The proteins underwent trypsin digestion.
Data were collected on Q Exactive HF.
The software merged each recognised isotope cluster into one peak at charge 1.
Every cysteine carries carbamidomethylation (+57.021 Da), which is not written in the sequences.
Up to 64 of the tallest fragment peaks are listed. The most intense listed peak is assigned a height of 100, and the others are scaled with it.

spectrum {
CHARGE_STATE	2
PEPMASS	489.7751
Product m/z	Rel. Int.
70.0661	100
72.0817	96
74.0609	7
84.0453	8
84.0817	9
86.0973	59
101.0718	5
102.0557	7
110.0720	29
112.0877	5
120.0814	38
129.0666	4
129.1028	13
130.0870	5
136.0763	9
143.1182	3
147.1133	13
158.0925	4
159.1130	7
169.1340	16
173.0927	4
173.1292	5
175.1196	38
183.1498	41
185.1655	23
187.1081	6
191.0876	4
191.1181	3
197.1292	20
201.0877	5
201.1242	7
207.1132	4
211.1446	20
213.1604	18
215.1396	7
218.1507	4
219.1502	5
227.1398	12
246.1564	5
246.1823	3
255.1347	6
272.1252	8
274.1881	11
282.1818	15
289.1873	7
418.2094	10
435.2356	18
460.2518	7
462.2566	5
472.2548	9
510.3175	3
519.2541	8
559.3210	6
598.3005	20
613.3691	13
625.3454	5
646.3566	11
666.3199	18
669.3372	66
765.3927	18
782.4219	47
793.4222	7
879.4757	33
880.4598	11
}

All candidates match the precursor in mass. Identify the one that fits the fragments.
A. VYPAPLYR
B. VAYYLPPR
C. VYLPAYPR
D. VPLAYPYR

Choose D, VPLAYPYR.

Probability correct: 99%
Assigned peaks: y1 (175.1196); y3 (435.2356); y4 (598.3005); y5 (669.3372); y6 (782.4219); y7 (879.4757); b2 (197.1292); y1-NH3 (158.0925); y3-NH3 (418.2094); y6-NH3 (765.3927); a2 (169.1340); PL-CO internal (183.1498); PL internal (211.1446); PLA internal (282.1818); imm. P (70.0661); imm. V (72.0817); imm. L/I (86.0973); imm. R-NH3 (112.0877); imm. Y (136.0763)